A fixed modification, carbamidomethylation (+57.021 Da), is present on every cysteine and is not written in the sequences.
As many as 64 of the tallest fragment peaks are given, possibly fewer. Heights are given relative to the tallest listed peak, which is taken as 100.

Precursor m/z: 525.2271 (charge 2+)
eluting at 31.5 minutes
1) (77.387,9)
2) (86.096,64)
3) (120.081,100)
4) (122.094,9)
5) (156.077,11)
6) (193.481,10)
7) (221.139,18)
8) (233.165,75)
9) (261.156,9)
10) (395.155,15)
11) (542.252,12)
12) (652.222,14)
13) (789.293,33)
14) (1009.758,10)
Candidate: FISCDRDH (0.85)
Modifications: only the fixed ones | Calculated mass: 1048.4396 Da | Precursor mass error: +0.0 ppm | Bonds covered: 2 of 7 | Protein match: Transcriptional regulator, GntR family protein (SPD_0064, A0A0H2ZMA3) | Measured neutral mass: 1048.440 Da | Order not shown by the fragments: F1-I2, S3-D7
Ion assignments:
1) (77.387,9) unknown
2) (86.096,64) imm(L/I)
3) (120.081,100) imm(F)
4) (122.094,9) unknown
5) (156.077,11) y1
6) (193.481,10) unknown
7) (221.139,18) unknown
8) (233.165,75) a2
9) (261.156,9) b2
10) (395.155,15) y6++
11) (542.252,12) unknown
12) (652.222,14) unknown
13) (789.293,33) y6
14) (1009.758,10) unknown

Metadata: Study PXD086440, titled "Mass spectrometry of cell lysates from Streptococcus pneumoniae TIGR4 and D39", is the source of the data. The study's record names Streptococcus pneumoniae TIGR4 and Streptococcus pneumoniae D39. Conditions of this sample: strain: D39; genotype: wild type; material: cell lysate; extract: size-exclusion fractions 4-5, >10 kDa, SDS-PAGE band. Digestion protease: trypsin. Spectra were acquired on Q Exactive HF.